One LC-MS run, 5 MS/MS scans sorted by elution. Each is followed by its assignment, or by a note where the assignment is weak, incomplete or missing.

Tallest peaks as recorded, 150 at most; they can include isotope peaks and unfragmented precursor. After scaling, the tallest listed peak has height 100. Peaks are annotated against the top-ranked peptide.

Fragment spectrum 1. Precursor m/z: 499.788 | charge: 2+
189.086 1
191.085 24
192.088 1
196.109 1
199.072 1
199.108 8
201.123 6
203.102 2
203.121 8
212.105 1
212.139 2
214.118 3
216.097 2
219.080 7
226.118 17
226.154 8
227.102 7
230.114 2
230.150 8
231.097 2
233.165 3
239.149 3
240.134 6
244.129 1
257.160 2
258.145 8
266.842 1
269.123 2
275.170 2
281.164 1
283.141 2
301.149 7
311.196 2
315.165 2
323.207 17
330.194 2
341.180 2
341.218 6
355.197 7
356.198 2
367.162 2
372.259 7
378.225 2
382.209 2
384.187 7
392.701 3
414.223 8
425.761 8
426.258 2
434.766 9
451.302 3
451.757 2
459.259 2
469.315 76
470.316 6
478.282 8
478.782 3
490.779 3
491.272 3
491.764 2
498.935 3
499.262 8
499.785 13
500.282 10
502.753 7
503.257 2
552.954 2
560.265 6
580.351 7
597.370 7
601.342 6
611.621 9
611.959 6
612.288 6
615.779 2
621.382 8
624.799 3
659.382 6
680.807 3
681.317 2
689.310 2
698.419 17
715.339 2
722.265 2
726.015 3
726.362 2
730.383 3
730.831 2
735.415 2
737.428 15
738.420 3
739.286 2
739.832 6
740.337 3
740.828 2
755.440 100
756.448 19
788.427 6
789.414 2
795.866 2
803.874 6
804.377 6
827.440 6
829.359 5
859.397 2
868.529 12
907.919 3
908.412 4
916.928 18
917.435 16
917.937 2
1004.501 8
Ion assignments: y3 +PKK = 372.26 | y4 +P = 469.32 | y5 +Q = 597.37 | y6 +T = 698.42 | y7 +G = 755.44 | y7++ = 378.23 | y8 +L = 868.53 | y8++ = 434.77 | b2 +[Carbamyl]-SL = 244.13 | b3 +G = 301.15 | y4-H2O = 451.30 | y5-NH3 = 580.35 | y7-H2O = 737.43 | y7-NH3 = 738.42 | y8-H2O++ = 425.76 | b2-H2O = 226.12 | b3-H2O = 283.14 | b4-H2O = 384.19 | p-H2O++ = 490.78 | p-NH3++ = 491.27 | p++ = 499.79 | internal TQ-H2O = 212.11 | internal PK = 226.15 | internal TQ = 230.11 | internal PPK = 323.21 | y4 13C = 470.32 | p++ 13C = 500.28 | y7 13C = 756.45
Sequence: [Carbamyl]-SLGTQPPKK (confidence 0.99)

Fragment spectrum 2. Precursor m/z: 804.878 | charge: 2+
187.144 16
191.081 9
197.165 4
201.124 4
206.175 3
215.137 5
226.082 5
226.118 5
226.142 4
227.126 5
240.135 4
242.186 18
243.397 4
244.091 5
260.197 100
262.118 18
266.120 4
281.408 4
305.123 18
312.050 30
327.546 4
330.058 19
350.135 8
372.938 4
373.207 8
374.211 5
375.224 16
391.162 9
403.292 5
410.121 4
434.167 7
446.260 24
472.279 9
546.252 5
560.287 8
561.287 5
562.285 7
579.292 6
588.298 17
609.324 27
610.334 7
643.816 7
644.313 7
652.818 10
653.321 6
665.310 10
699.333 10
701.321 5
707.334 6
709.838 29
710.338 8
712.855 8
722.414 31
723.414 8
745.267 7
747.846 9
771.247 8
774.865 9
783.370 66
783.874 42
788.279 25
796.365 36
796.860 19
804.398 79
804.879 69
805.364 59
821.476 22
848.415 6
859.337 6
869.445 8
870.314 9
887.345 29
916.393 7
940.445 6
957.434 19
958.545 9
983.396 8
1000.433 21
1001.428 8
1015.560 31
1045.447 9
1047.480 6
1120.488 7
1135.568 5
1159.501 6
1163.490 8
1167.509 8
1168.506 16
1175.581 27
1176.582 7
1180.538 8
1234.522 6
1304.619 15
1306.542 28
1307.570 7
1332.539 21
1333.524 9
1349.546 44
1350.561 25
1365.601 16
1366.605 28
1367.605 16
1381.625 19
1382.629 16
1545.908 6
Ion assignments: y2 +IK = 260.20 | y3 +D = 375.22 | y4 +A = 446.26 | y5 +Y = 609.32 | y6 +L = 722.41 | y7 +V = 821.48 | y8 +H = 958.55 | y9 +G = 1015.56 | y10 +C[Carbamidomethyl] = 1175.58 | y10++ = 588.30 | y11 +E = 1304.62 | y11++ = 652.82 | y12++ +N = 709.84 | b1 +[Carbamyl]-F = 191.08 | b2 +N = 305.12 | b3 +E = 434.17 | b6 +C[Carbamidomethyl]GH = 788.28 | b7 +V = 887.35 | b8 +L = 1000.43 | b9 +Y = 1163.49 | b10 +A = 1234.52 | b11 +D = 1349.55 | y2-H2O = 242.19 | y10-H2O++ = 579.29 | y11-H2O++ = 643.82 | y12-NH3++ = 701.32 | b6-NH3 = 771.25 | b7-NH3 = 870.31 | b8-NH3 = 983.40 | b11-NH3 = 1332.54 | p-NH3++ = 796.37 | p++ = 804.88 | internal NE-H2O = 226.08 | internal NE = 244.09 | internal YAD = 350.14 | y11-H2O++ 13C = 644.31 | y11++ 13C = 653.32 | y12++ 13C = 710.34 | y6 13C = 723.41 | p-NH3++ 13C = 796.86 | b8 13C = 1001.43 | y10 13C = 1176.58
Sequence: [Carbamyl]-FNEC[Carbamidomethyl]GHVLYADIK (confidence 0.99)

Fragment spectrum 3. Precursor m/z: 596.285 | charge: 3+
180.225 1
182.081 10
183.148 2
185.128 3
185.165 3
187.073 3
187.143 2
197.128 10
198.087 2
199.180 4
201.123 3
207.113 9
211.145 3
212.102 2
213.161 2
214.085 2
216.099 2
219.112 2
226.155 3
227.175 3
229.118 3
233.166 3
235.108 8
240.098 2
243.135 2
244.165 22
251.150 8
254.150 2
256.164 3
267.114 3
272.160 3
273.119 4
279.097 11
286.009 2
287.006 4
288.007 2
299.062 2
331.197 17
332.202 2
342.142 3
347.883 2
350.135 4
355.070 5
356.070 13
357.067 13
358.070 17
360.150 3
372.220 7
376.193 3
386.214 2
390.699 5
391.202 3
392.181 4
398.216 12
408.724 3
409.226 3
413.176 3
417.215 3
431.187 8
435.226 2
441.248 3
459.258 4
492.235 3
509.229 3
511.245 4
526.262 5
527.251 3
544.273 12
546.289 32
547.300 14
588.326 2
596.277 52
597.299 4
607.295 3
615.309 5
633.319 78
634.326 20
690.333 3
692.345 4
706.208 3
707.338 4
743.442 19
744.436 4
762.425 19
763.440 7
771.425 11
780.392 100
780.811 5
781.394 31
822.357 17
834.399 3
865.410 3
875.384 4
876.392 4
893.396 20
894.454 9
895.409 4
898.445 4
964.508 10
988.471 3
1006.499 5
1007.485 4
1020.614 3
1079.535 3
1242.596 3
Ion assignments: y2 +PK = 244.17 | y3 +S = 331.20 | y4 +Q = 459.26 | y5 +S = 546.29 | y6 +S = 633.32 | y7 +F = 780.39 | y7++ = 390.70 | y9 +AL = 964.51 | y10 +D = 1079.54 | y11 +Y = 1242.60 | b3 +SGQ = 273.12 | b4 +S = 360.15 | b5 +A = 431.19 | b6 +L = 544.27 | b7 +Y = 707.34 | b8 +D = 822.36 | b9 +A = 893.40 | y2-H2O = 226.16 | y4-H2O = 441.25 | y6-H2O = 615.31 | b4-H2O = 342.14 | b5-H2O = 413.18 | b6-H2O = 526.26 | b6-NH3 = 527.25 | b9-H2O = 875.38 | b10-H2O = 988.47 | internal AL = 185.13 | internal DA = 187.07 | internal QS-H2O = 198.09 | internal FS-CO = 207.11 | internal QS = 216.10 | internal FS = 235.11 | internal SAL-H2O = 254.15 | internal SAL = 272.16 | internal YD = 279.10 | internal YDA = 350.14 | internal LYD = 392.18 | internal SALY = 435.23 | y3 13C = 332.20 | y7++ 13C = 391.20 | y6 13C = 634.33 | y7 13C = 781.39 | b9-H2O 13C = 876.39
Sequence: SGQSALYDALFSSQSPK at M+1 (confidence 0.90)

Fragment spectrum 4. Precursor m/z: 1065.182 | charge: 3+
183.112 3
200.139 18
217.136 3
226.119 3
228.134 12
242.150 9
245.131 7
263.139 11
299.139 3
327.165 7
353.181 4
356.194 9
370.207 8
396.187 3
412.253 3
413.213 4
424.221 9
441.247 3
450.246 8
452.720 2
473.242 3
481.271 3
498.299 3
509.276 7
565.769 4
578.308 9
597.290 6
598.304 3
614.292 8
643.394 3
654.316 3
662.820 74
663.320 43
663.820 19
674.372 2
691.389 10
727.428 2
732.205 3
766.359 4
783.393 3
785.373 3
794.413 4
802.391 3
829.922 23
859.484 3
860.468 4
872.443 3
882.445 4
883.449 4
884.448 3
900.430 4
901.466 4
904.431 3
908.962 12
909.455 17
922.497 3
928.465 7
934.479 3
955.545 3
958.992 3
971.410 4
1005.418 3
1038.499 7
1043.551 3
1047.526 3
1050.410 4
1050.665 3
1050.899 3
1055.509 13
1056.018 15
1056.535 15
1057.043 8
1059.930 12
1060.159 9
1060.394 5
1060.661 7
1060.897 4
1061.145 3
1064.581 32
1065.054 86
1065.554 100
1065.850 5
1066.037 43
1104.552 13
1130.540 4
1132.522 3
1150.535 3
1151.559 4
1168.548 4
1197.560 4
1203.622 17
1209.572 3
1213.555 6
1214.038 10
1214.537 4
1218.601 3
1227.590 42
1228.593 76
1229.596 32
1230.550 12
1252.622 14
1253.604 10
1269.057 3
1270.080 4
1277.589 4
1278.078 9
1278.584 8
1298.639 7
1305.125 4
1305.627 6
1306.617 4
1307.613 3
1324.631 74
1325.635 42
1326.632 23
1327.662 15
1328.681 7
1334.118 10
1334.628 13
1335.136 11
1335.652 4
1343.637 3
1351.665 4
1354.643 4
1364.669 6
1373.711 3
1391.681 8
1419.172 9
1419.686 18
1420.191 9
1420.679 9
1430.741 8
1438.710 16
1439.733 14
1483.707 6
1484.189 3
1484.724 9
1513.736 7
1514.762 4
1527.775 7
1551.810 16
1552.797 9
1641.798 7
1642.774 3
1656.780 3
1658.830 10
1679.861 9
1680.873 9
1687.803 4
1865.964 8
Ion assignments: y7 = 904.43 | y7++ = 452.72 | y9 +PE = 1130.54 | y9++ = 565.77 | y10 +P = 1227.59 | y10++ = 614.29 | y11 +P = 1324.63 | y11++ = 662.82 | y22++ = 1213.56 | y23++ +Q = 1277.59 | y24++ +L = 1334.12 | y26++ +GL = 1419.17 | b2 +NL = 228.13 | b3 +Q = 356.19 | b4 +G = 413.21 | b15 = 1527.78 | y10-H2O = 1209.57 | y11-NH3++ = 654.32 | y23-NH3++ = 1269.06 | b4-NH3 = 396.19 | b5-NH3 = 509.28 | a2 = 200.14 | internal LQGL = 412.25 | y11++ 13C = 663.32 | y11++ 13C2 = 663.82 | y10 13C = 1228.59 | y10 13C2 = 1229.60 | y11 13C = 1325.64 | y11 13C2 = 1326.63 | y24++ 13C = 1334.63 | y24++ 13C2 = 1335.14 | y26++ 13C = 1419.69 | y26++ 13C2 = 1420.19
Sequence: NLQGLLQMAITAGSEEPDPPPEPMSEERR at M+1 (confidence 0.70); NLQGLLQ[Deamidated]MAITAGSEEPDPPPEPMSEERR (confidence 0.15)

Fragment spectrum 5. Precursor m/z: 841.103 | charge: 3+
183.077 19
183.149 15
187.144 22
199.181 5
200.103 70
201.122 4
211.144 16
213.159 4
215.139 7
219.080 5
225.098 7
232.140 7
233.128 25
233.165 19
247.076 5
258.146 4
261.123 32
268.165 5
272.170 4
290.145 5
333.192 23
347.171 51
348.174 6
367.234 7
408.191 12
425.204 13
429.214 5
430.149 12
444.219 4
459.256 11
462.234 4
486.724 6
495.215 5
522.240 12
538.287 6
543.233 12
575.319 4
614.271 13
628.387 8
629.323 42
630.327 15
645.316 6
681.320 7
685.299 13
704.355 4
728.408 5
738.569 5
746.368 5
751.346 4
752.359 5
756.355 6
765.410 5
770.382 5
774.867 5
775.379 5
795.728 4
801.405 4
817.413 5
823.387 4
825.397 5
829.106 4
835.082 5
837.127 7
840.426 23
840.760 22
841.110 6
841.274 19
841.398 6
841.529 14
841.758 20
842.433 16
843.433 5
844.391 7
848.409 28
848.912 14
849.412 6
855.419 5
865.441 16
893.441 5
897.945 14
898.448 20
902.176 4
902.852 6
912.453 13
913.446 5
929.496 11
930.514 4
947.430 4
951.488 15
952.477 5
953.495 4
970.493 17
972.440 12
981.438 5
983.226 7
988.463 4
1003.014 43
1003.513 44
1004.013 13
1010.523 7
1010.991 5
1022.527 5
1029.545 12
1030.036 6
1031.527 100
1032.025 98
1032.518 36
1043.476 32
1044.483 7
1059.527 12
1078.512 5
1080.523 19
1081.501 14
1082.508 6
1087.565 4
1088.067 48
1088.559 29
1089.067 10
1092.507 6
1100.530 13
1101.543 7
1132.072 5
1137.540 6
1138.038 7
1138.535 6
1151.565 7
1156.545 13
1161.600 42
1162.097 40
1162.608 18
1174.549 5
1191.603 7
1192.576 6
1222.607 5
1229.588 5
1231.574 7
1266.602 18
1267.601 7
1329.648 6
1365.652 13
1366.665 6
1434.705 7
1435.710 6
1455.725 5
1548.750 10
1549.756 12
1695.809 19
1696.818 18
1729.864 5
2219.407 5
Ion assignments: y2 +WK = 333.19 | y3 +E = 462.23 | y4 +L = 575.32 | y5 +E = 704.36 | y11 = 1434.71 | y12++ +G = 746.37 | y13 +G = 1548.75 | y14 +F = 1695.81 | y14++ = 848.41 | y15++ +V = 897.95 | y17++ +PL = 1003.01 | y18++ +G = 1031.53 | y19++ +I = 1088.07 | y20++ +F = 1161.60 | b2 +AQ = 200.10 | b3 +F = 347.17 | y18-H2O++ = 1022.53 | b2-NH3 = 183.08 | internal IGP = 268.17 | internal GPLV = 367.23 | internal LEW = 429.21 | b3 13C = 348.17 | y14++ 13C = 848.91 | y14++ 13C2 = 849.41 | y15++ 13C = 898.45 | y17++ 13C = 1003.51 | y17++ 13C2 = 1004.01 | y18++ 13C = 1032.03 | y18++ 13C2 = 1032.52 | y20++ 13C = 1162.10 | y20++ 13C2 = 1162.61 | y11 13C = 1435.71 | y13 13C = 1549.76 | y14 13C = 1696.82
Sequence: AQFIGPLVFGGMNLTRDELEWK (confidence 0.90)

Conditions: In terms of species, the sample is from Homo sapiens. Recorded for this sample: material: cell lysate tryptic digest; method: 1D RP UHPLC-MS/MS, 600 min gradient. Cleavage enzyme: trypsin. Fragment ions were generated by HCD.